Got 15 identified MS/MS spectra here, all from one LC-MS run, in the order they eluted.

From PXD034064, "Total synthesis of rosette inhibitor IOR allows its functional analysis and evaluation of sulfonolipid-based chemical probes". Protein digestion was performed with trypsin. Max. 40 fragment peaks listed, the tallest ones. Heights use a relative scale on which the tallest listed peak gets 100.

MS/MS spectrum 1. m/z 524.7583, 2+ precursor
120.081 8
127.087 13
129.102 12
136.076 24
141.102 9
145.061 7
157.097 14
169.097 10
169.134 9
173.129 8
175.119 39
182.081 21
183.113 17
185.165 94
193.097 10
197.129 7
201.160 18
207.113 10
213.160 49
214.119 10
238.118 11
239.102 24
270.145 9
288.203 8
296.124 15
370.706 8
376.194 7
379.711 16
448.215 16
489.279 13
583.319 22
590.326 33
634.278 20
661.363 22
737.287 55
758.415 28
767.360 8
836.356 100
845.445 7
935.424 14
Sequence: IVVCGESGER
Reliability: highly likely, 90%
Fragment assignments: 145.061 -> int(SG), 175.119 -> y1, 185.165 -> a2, 213.160 -> b2, 448.215 -> y4, 634.278 -> y6, 737.287 -> y7, 836.356 -> y8, 935.424 -> y9
Probable second peptide in the scan: LSSPATLNSR (2+, m/z 523.28): 376.194 -> y3, 489.279 -> y4, 590.326 -> y5, 661.363 -> y6, 758.415 -> y7, 845.445 -> y8

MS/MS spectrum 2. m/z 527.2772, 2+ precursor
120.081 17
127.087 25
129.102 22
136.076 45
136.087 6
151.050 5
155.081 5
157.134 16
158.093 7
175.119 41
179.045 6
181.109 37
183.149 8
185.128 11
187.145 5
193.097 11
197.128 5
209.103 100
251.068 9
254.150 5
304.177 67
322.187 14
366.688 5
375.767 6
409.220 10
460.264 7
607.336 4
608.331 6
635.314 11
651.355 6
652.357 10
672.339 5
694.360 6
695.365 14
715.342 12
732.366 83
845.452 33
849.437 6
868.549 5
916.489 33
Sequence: HALPPEFSR
Reliability: almost certain, 99%
Fragment assignments: 120.081 -> F immonium, 157.134 -> int(AL-CO), 158.093 -> y1-NH3, 175.119 -> y1, 181.109 -> a2, 185.128 -> int(AL), 209.103 -> b2, 304.177 -> b3-H2O, 322.187 -> b3, 366.688 -> y6++, 409.220 -> y3, 635.314 -> y5, 715.342 -> y6-NH3, 732.366 -> y6, 845.452 -> y7, 916.489 -> y8

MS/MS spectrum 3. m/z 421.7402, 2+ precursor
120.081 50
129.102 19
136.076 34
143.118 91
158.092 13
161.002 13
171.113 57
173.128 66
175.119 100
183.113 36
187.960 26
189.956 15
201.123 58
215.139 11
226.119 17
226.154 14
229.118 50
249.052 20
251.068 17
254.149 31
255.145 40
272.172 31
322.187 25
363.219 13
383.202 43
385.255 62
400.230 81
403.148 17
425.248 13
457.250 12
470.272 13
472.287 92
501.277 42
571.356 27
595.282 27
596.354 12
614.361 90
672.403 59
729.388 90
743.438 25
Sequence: IDLTPQR
Reliability: almost certain, 99%
Fragment assignments: 158.092 -> y1-NH3, 175.119 -> y1, 201.123 -> a2, 229.118 -> b2, 383.202 -> y3-NH3, 400.230 -> y3, 501.277 -> y4, 596.354 -> y5-H2O, 614.361 -> y5, 729.388 -> y6

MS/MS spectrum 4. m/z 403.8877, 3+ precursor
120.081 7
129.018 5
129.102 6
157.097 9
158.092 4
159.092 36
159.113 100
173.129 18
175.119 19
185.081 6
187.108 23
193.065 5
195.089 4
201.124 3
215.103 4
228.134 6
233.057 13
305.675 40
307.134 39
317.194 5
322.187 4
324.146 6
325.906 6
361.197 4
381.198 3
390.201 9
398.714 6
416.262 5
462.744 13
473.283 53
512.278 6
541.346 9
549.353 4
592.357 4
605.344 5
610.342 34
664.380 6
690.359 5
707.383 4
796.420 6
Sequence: SVVGAWHGVAAR
Reliability: almost certain, 99%
Fragment assignments: 129.102 -> int(VG-CO), 157.097 -> int(VG), 158.092 -> y1-NH3, 159.092 -> W immonium, 159.113 -> a2, 175.119 -> y1, 187.108 -> b2, 195.089 -> int(HG), 228.134 -> int(VGA), 305.675 -> y6++, 317.194 -> y3, 324.146 -> int(WH), 390.201 -> y7-NH3++, 398.714 -> y7++, 416.262 -> y4, 462.744 -> y9++, 473.283 -> y5, 512.278 -> y10++, 610.342 -> y6, 796.420 -> y7

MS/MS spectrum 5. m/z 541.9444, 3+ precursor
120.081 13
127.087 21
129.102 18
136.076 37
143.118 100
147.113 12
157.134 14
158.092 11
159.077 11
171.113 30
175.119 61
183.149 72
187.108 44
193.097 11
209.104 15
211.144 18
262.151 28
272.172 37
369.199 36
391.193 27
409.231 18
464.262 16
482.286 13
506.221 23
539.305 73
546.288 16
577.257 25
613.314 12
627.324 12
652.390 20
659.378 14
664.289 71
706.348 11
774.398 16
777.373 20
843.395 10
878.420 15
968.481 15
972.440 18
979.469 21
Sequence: ALAHAYSEELGLGHR
Reliability: almost certain, 99%
Fragment assignments: 136.076 -> Y immonium, 157.134 -> a2, 158.092 -> y1-NH3, 175.119 -> y1, 369.199 -> y3, 464.262 -> b5, 482.286 -> y4, 539.305 -> y5, 627.324 -> b6, 652.390 -> y6, 843.395 -> b8, 972.440 -> b9

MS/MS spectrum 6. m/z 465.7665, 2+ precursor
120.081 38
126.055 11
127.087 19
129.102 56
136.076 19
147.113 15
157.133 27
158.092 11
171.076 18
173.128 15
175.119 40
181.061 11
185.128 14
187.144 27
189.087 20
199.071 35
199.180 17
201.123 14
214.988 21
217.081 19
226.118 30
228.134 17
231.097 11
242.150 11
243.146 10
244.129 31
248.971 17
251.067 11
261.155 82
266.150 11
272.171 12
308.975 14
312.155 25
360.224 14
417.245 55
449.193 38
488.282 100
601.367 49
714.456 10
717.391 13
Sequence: ESLLAGVNK
Reliability: almost certain, 99%
Fragment assignments: 129.102 -> y1-H2O, 147.113 -> y1, 157.133 -> int(LA-CO), 173.128 -> int(SL-CO), 185.128 -> int(LA), 189.087 -> a2, 199.071 -> b2-H2O, 201.123 -> int(SL), 217.081 -> b2, 228.134 -> int(AGV), 242.150 -> int(LAG), 243.146 -> y2-H2O, 244.129 -> y2-NH3, 261.155 -> y2, 312.155 -> b3-H2O, 360.224 -> y3, 417.245 -> y4, 488.282 -> y5, 601.367 -> y6, 714.456 -> y7

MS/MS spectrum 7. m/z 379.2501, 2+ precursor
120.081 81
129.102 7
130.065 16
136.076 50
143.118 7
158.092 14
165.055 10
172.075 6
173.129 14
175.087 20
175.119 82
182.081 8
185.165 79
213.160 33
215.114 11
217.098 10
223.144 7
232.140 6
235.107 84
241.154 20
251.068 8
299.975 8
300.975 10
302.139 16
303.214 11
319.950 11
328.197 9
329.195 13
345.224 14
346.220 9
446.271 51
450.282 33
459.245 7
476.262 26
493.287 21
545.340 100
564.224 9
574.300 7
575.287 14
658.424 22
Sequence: VLVTLGR
Reliability: almost certain, 99%
Fragment assignments: 158.092 -> y1-NH3, 175.119 -> y1, 185.165 -> a2, 213.160 -> b2, 215.114 -> y2-NH3, 232.140 -> y2, 328.197 -> y3-NH3, 345.224 -> y3, 446.271 -> y4, 545.340 -> y5, 658.424 -> y6

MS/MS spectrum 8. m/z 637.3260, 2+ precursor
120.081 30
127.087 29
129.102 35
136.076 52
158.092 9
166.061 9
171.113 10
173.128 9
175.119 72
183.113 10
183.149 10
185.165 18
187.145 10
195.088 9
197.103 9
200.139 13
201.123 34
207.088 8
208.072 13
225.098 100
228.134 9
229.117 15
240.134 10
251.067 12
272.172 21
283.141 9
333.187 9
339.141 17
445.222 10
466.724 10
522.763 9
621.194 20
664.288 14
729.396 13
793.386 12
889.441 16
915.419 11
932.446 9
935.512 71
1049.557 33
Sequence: SHNPNAAFFLR
Reliability: highly likely, 90%
Fragment assignments: 120.081 -> F immonium, 158.092 -> y1-NH3, 175.119 -> y1, 197.103 -> a2, 207.088 -> b2-H2O, 225.098 -> b2, 283.141 -> int(PNA), 339.141 -> b3, 935.512 -> y8, 1049.557 -> y9

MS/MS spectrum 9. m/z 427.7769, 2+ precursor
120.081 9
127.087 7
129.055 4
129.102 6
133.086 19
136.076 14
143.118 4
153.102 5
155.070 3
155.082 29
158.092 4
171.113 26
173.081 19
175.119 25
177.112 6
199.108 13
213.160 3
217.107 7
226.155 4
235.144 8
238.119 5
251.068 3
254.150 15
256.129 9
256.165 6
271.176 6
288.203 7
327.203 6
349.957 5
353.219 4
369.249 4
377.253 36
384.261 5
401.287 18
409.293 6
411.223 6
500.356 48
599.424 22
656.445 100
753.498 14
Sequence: TPGVVLLR
Reliability: almost certain, 99%
Fragment assignments: 127.087 -> int(PG-CO), 155.082 -> int(PG), 158.092 -> y1-NH3, 171.113 -> a2, 175.119 -> y1, 199.108 -> b2, 213.160 -> int(VL), 238.119 -> b3-H2O, 254.150 -> int(PGV), 256.129 -> b3, 256.165 -> int(GVV), 271.176 -> y2-NH3, 288.203 -> y2, 353.219 -> int(PGVV), 369.249 -> int(GVVL), 377.253 -> y7++, 384.261 -> y3-NH3, 401.287 -> y3, 500.356 -> y4, 599.424 -> y5, 656.445 -> y6, 753.498 -> y7

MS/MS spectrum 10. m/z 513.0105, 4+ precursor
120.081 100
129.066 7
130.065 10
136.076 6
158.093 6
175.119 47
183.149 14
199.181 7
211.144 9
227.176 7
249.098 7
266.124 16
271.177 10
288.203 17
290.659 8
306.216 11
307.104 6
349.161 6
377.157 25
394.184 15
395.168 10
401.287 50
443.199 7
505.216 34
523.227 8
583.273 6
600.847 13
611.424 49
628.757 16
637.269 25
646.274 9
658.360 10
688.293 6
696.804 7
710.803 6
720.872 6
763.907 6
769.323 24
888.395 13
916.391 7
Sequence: EQHQPNDGRDNFPLLLR
Reliability: almost certain, 99%
Fragment assignments: 120.081 -> F immonium, 158.093 -> y1-NH3, 175.119 -> y1, 183.149 -> int(PL-CO), 199.181 -> int(LL-CO), 211.144 -> int(PL), 227.176 -> int(LL), 266.124 -> int(QH), 271.177 -> y2-NH3, 288.203 -> y2, 306.216 -> y5++, 377.157 -> b3-H2O, 394.184 -> int(QHQ), 395.168 -> b3, 401.287 -> y3, 443.199 -> int(NDGR), 505.216 -> b4-H2O, 523.227 -> b4, 600.847 -> y10++, 611.424 -> y5, 637.269 -> b11-H2O++, 646.274 -> b11++, 658.360 -> y11++, 710.803 -> b12-H2O++, 763.907 -> y13++

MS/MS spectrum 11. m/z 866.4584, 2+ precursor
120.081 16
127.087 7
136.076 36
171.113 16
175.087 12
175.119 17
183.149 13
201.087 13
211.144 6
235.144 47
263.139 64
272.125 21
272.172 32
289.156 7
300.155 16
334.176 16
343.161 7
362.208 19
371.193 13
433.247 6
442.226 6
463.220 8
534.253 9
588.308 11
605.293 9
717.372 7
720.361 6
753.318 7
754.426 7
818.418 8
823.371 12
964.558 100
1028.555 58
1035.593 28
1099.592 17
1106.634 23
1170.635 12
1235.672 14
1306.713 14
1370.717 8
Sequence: VYVAEAAPITGM[+15.9949]LQPR
Reliability: almost certain, 99%
Fragment assignments: 136.076 -> Y immonium, 171.113 -> int(VA), 175.119 -> y1, 183.149 -> int(PI-CO), 201.087 -> int(AE), 211.144 -> int(PI), 235.144 -> a2, 263.139 -> b2, 272.125 -> int(AEA), 272.172 -> y2, 300.155 -> int(VAE), 334.176 -> int(YVA), 343.161 -> int(AEAA), 362.208 -> b3, 371.193 -> int(VAEA), 433.247 -> b4, 463.220 -> int(YVAE), 717.372 -> y6, 754.426 -> y7-CH4SO, 818.418 -> y7, 964.558 -> y9-CH4SO, 1028.555 -> y9, 1035.593 -> y10-CH4SO, 1099.592 -> y10, 1106.634 -> y11-CH4SO, 1170.635 -> y11, 1235.672 -> y12-CH4SO, 1306.713 -> y13-CH4SO, 1370.717 -> y13

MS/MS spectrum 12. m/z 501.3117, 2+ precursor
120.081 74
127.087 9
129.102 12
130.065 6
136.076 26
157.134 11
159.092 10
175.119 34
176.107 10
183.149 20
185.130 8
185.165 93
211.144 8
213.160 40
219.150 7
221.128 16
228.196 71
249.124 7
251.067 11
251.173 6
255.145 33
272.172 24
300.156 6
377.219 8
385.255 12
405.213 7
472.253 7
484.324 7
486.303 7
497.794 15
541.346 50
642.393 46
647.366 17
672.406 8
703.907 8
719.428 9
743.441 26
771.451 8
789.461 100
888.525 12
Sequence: IVFTGVIPR
Reliability: almost certain, 99%
Fragment assignments: 120.081 -> F immonium, 175.119 -> y1, 183.149 -> int(IP-CO), 185.165 -> a2, 211.144 -> int(IP), 213.160 -> b2, 221.128 -> int(FT-CO), 249.124 -> int(FT), 255.145 -> y2-NH3, 272.172 -> y2, 385.255 -> y3, 405.213 -> int(VFTG), 484.324 -> y4, 541.346 -> y5, 642.393 -> y6, 771.451 -> y7-H2O, 789.461 -> y7, 888.525 -> y8

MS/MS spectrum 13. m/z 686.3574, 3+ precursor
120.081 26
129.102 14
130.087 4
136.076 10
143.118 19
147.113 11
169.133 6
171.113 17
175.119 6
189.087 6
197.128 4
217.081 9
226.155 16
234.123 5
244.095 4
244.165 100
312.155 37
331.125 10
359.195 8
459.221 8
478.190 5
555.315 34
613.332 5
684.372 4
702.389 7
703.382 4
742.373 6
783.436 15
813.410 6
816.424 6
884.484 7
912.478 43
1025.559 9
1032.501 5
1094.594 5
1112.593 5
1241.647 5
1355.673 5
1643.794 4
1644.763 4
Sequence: VALDRLDEISENFPVDPK
Reliability: almost certain, 99%
Fragment assignments: 120.081 -> F immonium, 129.102 -> y1-H2O, 130.087 -> y1-NH3, 143.118 -> a2, 147.113 -> y1, 169.133 -> int(PV-CO), 171.113 -> b2, 189.087 -> int(SE-CO), 197.128 -> int(PV), 217.081 -> int(SE), 226.155 -> y2-H2O, 244.095 -> int(EN), 244.165 -> y2, 312.155 -> int(PVD), 331.125 -> int(SEN), 359.195 -> y3, 459.221 -> int(FPVD), 478.190 -> int(SENF), 684.372 -> y6-H2O, 702.389 -> y6, 783.436 -> b7, 816.424 -> y7, 884.484 -> a8, 912.478 -> b8, 1025.559 -> b9, 1032.501 -> y9, 1094.594 -> b10-H2O, 1112.593 -> b10, 1241.647 -> b11, 1355.673 -> b12

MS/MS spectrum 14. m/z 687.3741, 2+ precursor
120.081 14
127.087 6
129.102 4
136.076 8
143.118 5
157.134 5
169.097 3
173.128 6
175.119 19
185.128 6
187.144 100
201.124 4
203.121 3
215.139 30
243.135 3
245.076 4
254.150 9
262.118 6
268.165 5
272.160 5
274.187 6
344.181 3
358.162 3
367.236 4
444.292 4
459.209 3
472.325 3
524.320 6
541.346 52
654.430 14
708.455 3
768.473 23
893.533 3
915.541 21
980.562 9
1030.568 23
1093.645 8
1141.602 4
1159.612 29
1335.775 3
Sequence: TLEDFNLPAVVR
Reliability: almost certain, 99%
Fragment assignments: 120.081 -> F immonium, 169.097 -> int(PA), 175.119 -> y1, 187.144 -> a2, 215.139 -> b2, 243.135 -> int(LE), 245.076 -> int(ED), 262.118 -> int(FN), 268.165 -> int(PAV), 274.187 -> y2, 344.181 -> b3, 358.162 -> int(LED), 367.236 -> int(PAVV), 444.292 -> y4, 459.209 -> b4, 524.320 -> y5-NH3, 541.346 -> y5, 654.430 -> y6, 768.473 -> y7, 915.541 -> y8, 1030.568 -> y9, 1141.602 -> y10-H2O, 1159.612 -> y10

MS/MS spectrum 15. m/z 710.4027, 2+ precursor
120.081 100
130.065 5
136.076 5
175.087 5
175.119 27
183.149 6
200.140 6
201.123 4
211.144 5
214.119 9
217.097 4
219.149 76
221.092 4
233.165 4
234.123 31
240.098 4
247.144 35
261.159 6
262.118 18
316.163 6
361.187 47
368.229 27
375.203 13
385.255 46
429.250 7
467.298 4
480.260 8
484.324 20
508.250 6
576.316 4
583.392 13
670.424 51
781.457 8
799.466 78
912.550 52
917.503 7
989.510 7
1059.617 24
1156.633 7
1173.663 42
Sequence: FVNFLESVVPIR
Reliability: almost certain, 99%
Fragment assignments: 120.081 -> F immonium, 175.119 -> y1, 183.149 -> int(PI-CO), 211.144 -> int(PI), 214.119 -> int(VN), 219.149 -> a2, 233.165 -> int(FL-CO), 234.123 -> int(NF-CO), 247.144 -> b2, 261.159 -> int(FL), 262.118 -> int(NF), 361.187 -> b3, 368.229 -> y3-NH3, 375.203 -> int(NFL), 385.255 -> y3, 467.298 -> y4-NH3, 480.260 -> a4, 484.324 -> y4, 508.250 -> b4, 583.392 -> y5, 670.424 -> y6, 781.457 -> y7-H2O, 799.466 -> y7, 912.550 -> y8, 1059.617 -> y9, 1156.633 -> y10-NH3, 1173.663 -> y10